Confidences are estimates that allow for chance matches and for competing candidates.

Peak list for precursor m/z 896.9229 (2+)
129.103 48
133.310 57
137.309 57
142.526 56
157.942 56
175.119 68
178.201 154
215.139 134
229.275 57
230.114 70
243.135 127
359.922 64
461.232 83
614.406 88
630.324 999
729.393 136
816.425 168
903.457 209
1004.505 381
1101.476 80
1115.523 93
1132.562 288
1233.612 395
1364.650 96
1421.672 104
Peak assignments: [(175.119, "y1 +R"), (630.324, "y5"), (729.393, "y6 +V"), (816.425, "y7 +S"), (903.457, "y8 +S"), (1004.505, "y9 +T"), (1132.562, "y10 +Q"), (1233.612, "y11 +T"), (1364.650, "y12 +M"), (1421.672, "y13 +G"), (243.135, "b2 +LE"), (215.139, "a2"), (230.114, "int TQ")]
Match: LEEGMTQTSSVPQETR
Reliability: secure
Runners-up: none close
PTMs: none; Chemical formula: C72H121N21O30S; Precursor mass error: +0.2 ppm; Matched intensity: 78%; Cleavages seen: 11 of 15; From protein: Histone-lysine N-methyltransferase SETD5 (SETD5, Q9C0A6); Protein positions: 789-804; Species: Homo sapiens; Specificity: one end was not made by the enzyme; Order not shown by the fragments: L1-E2, P12-T15

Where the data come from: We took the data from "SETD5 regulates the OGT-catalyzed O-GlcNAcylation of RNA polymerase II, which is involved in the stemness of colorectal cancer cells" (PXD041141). Sample organism: Homo sapiens. Anti-FLAG immunoprecipitation of SETD5, SDS-PAGE band excision, in-gel tryptic digestion; nanoLC C18 on an Orbitrap Fusion Lumos with HCD and oxonium-ion-triggered EThcD, data-dependent acquisition. Sample details: strain: HEK293T; material: cells, anti-FLAG immunoprecipitate (SETD5 gel band); genotype: Flag-SETD5 and OGT overexpression; treatment: Thiamet-G (OGA inhibitor); extract: anti-FLAG immunoprecipitation, in-gel tryptic digest. The proteins were cleaved with trypsin. Instrument: Orbitrap Fusion Lumos (fragmentation by HCD).